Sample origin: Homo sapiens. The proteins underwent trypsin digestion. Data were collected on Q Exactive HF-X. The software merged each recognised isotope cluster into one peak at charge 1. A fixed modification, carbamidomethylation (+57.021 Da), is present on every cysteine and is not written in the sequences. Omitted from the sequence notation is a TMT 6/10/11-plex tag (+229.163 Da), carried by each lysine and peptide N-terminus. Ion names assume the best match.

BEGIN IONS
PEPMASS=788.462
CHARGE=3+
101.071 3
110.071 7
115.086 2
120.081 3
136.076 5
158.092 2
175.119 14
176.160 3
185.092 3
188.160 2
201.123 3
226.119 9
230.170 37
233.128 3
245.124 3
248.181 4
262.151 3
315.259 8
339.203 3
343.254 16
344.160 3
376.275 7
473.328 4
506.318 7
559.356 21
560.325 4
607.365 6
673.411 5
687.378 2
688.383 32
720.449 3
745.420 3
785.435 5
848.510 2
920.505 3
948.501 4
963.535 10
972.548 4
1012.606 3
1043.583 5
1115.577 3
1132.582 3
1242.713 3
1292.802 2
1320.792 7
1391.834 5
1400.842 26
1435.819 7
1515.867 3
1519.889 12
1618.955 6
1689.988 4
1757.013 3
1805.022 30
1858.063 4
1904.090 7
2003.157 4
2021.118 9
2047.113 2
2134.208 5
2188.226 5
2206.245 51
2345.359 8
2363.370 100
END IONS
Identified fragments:
175.119  y1 +R
262.151  y2 +S
559.356  y5 +VVV
745.420  y7 +AD
972.548  y9 +QV
1043.583  y10 +A
1400.842  y11 +K
1515.867  y12 +D
1757.013  y14 +LQ
1858.063  y15 +T
2021.118  y16 +Y
343.254  b1 +L
506.318  b2 +Y
607.365  b3 +T
720.449  b4 +L
848.510  b5 +Q
963.535  b6 +D
1320.792  b7 +K
1391.834  b8 +A
1519.889  b9 +Q
1618.955  b10 +V
1689.988  b11 +A
1805.022  b12 +D
1904.090  b13 +V
2003.157  b14 +V
158.092  y1-NH3
245.124  y2-NH3
315.259  a1
1292.802  a7
2363.370  parent
101.071  immonium Q
136.076  immonium Y
230.170  tag ion
Proposed peptide: LYTLQDKAQVADVVVSR
Certainty: very strong, 99%
Chemical formula: C100[13C]8H181N25[15N]2O31; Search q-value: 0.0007; From protein: Fatty acid synthase (FASN, P49327); Protein positions: 1066-1082